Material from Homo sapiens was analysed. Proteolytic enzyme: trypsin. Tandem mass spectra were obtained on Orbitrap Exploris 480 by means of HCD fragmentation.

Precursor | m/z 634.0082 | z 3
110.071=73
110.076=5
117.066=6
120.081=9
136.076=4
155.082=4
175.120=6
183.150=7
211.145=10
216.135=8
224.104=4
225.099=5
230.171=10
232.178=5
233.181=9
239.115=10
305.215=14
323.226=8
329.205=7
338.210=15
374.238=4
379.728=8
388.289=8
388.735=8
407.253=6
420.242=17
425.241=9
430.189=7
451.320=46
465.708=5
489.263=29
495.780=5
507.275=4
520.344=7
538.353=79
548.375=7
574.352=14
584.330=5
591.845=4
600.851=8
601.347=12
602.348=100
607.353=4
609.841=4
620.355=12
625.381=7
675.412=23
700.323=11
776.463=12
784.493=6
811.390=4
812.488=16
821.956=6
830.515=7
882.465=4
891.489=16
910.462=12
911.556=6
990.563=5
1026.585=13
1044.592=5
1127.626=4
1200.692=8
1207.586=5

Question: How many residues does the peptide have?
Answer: Number of residues: 11.

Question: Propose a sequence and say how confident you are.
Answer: (tmtpro)-DS(ph)LPLVDTHSK(tmtpro)
Certainty: 0.99

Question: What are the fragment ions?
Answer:
* 110.071 = Imm-H
* 183.150 = internal-LP-CO
* 211.145 = internal-LP
* 225.099 = internal-HS
* 239.115 = internal-TH
* 305.215 = intact tag
* 329.205 = y3-H2O(2+)
* 338.210 = y3(2+)
* 379.728 = y4-H2O(2+)
* 388.735 = y4(2+)
* 420.242 = b1
* 425.241 = internal-PLVD
* 451.320 = y1
* 489.263 = b2-H3PO4
* 495.780 = y6(2+)
* 520.344 = y2-H2O
* 538.353 = y2
* 591.845 = y8-H2O(2+)
* 600.851 = y8(2+)
* 601.347 = p-H3PO4(3+)
* 602.348 = b3-H3PO4
* 675.412 = y3
* 700.323 = b3
* 776.463 = y4
* 812.488 = b5-H3PO4
* 882.465 = a5
* 891.489 = y5
* 910.462 = b5
* 911.556 = b6-H3PO4
* 990.563 = y6
* 1026.585 = b7-H3PO4
* 1127.626 = b8-H3PO4
* 1200.692 = y8
* 1207.586 = b8-H2O

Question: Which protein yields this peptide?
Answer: Vimentin (VIM, P08670), residues 429 to 439.

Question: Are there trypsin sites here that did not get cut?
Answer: Missed cleavages: none.

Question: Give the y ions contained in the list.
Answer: y1, y2, y3, y4, y5, y6 and y8.